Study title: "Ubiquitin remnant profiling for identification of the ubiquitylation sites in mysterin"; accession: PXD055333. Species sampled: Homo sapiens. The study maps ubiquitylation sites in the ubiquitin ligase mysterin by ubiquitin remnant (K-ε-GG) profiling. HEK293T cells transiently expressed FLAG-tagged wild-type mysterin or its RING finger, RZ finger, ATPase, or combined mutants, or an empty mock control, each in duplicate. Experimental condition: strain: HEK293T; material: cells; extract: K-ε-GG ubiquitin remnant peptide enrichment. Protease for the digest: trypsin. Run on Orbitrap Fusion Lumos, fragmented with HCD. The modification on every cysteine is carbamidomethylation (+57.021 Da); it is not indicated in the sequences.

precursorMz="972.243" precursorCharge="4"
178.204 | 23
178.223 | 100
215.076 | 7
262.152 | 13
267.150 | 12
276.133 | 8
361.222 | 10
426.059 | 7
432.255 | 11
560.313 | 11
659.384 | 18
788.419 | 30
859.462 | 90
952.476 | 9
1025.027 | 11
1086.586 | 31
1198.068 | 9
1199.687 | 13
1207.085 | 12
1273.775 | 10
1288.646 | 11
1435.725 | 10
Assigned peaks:
262.152,y(2)+
361.222,y(3)+
432.255,y(4)+
560.313,y(5)+
659.384,y(6)+
788.419,y(7)+
859.462,y(8)+
1086.586,y(10)+
1199.687,y(11)+
952.476,b(9)+
267.150,a(2)+
Likeliest peptide: FFTGSLAEVEK(+114.04)SNSQVVEEQSYLLNIAEVQAVSR (confidence 0.90)
Explained intensity: 54% | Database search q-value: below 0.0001 | From protein: E3 ubiquitin-protein ligase TRIM32 (TRIM32, Q13049) | Position in protein: 205-238 | Observed mass: 3884.943 Da